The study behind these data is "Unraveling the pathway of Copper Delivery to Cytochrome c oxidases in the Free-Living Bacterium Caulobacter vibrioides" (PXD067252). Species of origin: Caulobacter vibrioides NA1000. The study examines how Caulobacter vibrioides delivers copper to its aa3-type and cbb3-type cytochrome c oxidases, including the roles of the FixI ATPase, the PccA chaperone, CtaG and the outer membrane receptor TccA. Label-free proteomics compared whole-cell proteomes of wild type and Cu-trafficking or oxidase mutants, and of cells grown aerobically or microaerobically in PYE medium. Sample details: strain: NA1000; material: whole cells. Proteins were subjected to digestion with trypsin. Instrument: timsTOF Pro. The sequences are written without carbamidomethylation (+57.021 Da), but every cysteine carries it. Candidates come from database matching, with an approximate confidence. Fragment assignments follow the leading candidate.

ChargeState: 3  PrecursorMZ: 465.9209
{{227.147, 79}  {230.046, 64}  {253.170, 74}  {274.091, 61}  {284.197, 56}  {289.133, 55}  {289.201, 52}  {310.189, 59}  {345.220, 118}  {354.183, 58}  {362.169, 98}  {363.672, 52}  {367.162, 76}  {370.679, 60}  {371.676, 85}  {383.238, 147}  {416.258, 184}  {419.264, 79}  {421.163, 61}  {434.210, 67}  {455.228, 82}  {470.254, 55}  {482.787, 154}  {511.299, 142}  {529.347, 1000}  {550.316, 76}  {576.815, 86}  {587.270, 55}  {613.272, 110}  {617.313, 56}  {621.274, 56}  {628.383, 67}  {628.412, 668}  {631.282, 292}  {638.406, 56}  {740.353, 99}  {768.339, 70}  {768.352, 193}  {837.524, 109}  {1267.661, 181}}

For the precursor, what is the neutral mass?
Taking the proton mass 1.00728 off the m/z and then multiplying by 3 gives 1394.741 Da.

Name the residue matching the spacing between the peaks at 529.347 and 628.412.
Spacing 99.065 -> valine (V), residue mass 99.068.

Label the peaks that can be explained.
y3 +LGR = 345.220, y4 +A = 416.258, y5 +L = 529.347, y6 +V = 628.412, y7(2+) +H = 383.238, y10(2+) +GAA = 482.787, y11(2+) +G = 511.299, y12(2+) +M = 576.815, y13 +D = 1267.661, b7 = 631.282, b8 +H = 768.352, b9(2+) +V = 434.210, b7-H2O = 613.272, a8 = 740.353, internal VLA = 284.197

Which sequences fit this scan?
1) KDMGGAAHVLALGR, very strong

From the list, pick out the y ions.
y3, y4, y5, y6, y7, y10, y11, y12 and y13.